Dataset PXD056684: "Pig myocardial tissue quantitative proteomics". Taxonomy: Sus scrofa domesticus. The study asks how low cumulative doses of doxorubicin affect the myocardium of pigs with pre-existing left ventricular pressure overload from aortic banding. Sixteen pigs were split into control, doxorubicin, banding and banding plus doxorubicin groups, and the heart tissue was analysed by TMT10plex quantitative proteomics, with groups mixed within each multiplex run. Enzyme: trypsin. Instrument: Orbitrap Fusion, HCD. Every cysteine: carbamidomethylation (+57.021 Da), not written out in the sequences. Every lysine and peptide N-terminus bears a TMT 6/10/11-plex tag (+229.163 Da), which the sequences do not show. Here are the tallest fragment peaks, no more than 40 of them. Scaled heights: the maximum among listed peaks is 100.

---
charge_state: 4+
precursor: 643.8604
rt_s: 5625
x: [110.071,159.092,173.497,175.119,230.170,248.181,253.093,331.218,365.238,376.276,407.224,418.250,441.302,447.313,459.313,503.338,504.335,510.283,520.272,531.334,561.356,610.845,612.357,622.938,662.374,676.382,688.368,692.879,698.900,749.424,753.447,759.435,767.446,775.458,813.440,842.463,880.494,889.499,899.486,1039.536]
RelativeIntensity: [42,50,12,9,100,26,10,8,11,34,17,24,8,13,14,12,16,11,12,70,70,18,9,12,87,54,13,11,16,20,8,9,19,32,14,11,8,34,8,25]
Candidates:
1. TSLMLNWTKPEHDGGAK: high, 99%
Modifications: only the fixed ones | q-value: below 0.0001 | Precursor neutral mass: 2571.412 Da
Fragment ions: y1 +K at 376.276 | y2 +A at 447.313 | y3 +G at 504.335 | y4 +G at 561.356 | y5 +D at 676.382 | y6 +H at 813.440 | y6^2+ at 407.224 | y8 +PE at 1039.536 | y8^2+ at 520.272 | y9^2+ +K at 698.900 | y10^2+ +T at 749.424 | y11^2+ +W at 842.463 | y12^2+ +N at 899.486 | b1 +T at 331.218 | b2 +S at 418.250 | b3 +L at 531.334 | b4 +M at 662.374 | b5 +L at 775.458 | b6 +N at 889.499 | b9^2+ +WTK at 767.446 | b11^2+ +PE at 880.494 | a3 at 503.338 | HD internal at 253.093 | TK-H2O internal at 441.302 | TK internal at 459.313 | NWTK internal at 759.435 | Imm-H at 110.071 | Imm-W at 159.092 | cleaved tag at 230.170